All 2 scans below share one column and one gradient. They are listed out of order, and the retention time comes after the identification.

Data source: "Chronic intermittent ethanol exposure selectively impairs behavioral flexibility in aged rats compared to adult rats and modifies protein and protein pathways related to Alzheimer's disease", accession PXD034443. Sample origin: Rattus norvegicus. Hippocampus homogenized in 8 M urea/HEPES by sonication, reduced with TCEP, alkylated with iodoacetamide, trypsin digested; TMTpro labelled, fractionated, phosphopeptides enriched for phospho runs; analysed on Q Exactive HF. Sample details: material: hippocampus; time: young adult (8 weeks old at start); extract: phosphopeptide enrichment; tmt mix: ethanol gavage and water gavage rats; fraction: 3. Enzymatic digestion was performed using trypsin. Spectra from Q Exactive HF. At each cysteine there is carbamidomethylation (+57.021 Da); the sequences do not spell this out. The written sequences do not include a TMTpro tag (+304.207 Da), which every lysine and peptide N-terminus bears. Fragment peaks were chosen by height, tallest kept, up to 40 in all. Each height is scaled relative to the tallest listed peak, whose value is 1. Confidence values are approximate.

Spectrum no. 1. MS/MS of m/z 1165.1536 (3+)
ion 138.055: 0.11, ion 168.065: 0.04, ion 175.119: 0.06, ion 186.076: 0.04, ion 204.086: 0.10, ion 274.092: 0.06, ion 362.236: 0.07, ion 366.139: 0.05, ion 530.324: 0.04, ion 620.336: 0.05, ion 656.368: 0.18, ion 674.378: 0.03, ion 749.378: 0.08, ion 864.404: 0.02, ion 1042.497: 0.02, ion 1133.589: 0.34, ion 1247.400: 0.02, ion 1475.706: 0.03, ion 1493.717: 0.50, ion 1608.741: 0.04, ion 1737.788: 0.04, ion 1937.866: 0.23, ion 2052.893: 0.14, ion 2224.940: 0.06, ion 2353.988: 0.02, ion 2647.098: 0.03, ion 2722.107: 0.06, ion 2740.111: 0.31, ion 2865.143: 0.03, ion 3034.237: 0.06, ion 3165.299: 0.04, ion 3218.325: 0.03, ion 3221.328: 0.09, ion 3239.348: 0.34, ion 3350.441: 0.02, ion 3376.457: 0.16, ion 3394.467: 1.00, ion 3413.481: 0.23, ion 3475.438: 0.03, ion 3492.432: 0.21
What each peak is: 175.12 y1; 362.24 b1; 530.32 b3; 620.34 y6; 656.37 b5-H3PO4; 749.38 y7; 864.40 y8; 1042.50 b8-H3PO4; 1133.59 y10; 1475.71 y14-H2O; 1493.72 y14; 1608.74 y15; 1737.79 y16; 1937.87 y18; 2052.89 y19; 2224.94 y21; 2353.99 y22; 2647.10 b23-H3PO4; 2722.11 y25-H2O; 2740.11 y25; 3034.24 y29-H3PO4
Likeliest peptide: GPAGS[Phospho]PCEEGDDAEEDGTSDLRDEASSVTR, probability 99%
Retention time: 73.6 min

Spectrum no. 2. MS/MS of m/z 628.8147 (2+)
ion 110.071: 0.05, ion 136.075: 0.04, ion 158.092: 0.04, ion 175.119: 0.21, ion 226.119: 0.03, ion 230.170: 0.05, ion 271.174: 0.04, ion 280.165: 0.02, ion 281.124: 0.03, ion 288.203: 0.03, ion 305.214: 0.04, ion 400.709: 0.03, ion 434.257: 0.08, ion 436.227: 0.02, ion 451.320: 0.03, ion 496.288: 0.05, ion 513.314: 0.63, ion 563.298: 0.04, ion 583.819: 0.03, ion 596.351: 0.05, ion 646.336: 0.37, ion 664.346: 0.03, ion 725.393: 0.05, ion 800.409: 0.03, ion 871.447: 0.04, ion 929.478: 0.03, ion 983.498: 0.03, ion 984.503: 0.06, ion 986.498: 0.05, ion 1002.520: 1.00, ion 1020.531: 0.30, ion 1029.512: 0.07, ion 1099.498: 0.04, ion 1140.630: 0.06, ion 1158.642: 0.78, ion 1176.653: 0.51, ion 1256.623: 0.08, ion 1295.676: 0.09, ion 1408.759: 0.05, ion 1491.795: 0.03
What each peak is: 158.09 y1-NH3; 175.12 y1; 226.12 internal PGA; 271.17 y2-NH3; 288.20 y2; 305.21 whole tag; 434.26 b1; 496.29 y5-NH3; 513.31 y5; 563.30 b2; 596.35 y6-H3PO4; 646.34 b3-H3PO4; 725.39 y7-H3PO4; 800.41 b5-H3PO4; 871.45 b6-H3PO4; 1256.62 parent
Likeliest peptide: EET[Phospho]PGALR, probability 99%
Retention time: 49.9 min